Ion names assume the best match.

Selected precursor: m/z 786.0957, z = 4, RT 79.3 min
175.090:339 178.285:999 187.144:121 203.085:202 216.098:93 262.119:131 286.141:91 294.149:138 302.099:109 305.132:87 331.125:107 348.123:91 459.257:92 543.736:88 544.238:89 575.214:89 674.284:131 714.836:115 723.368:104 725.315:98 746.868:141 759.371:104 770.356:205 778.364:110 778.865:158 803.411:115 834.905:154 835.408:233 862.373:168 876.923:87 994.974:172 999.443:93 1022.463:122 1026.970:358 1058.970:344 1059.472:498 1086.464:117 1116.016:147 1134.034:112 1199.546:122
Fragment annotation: y2 (294.15); y6 (725.32); y7 (862.37); y8 (999.44); y9 (1086.46); y9++ (543.74); y10 (1199.55); y13++ (778.36); y14++ (834.91); y18++ (1058.97); b2 (203.09); y4-CH4SO (459.26); y9-CH4SO (1022.46); y18-CH4SO++ (1026.97); a2 (175.09); IGD internal (286.14); GDE internal (302.10); NTD internal (331.13); TDM internal (348.12); y9++ iso1 (544.24); y13++ iso1 (778.87); y14++ iso1 (835.41); y18++ iso1 (1059.47)
Peptide candidates:
1) AMFNTDMTIGDEM[Oxidation]LQEVLSHHSDTQM[Oxidation]K [0.60]
2) AMFNTDM[Oxidation]TIGDEMLQEVLSHHSDTQM[Oxidation]K [0.25]
Too few site-determining ions to place the modification firmly.

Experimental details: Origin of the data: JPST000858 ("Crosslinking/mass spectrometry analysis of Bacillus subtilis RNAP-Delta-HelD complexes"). Experimental condition: organism: Bacillus subtilis; material: purified RNA polymerase complex; genotype: RNAP from helD and rpoE (delta) deletion strain; treatment: HelD added; extract: unfractionated digest (10%). The digest was prepared with trypsin. Measurements were performed with Orbitrap Fusion Lumos as the instrument.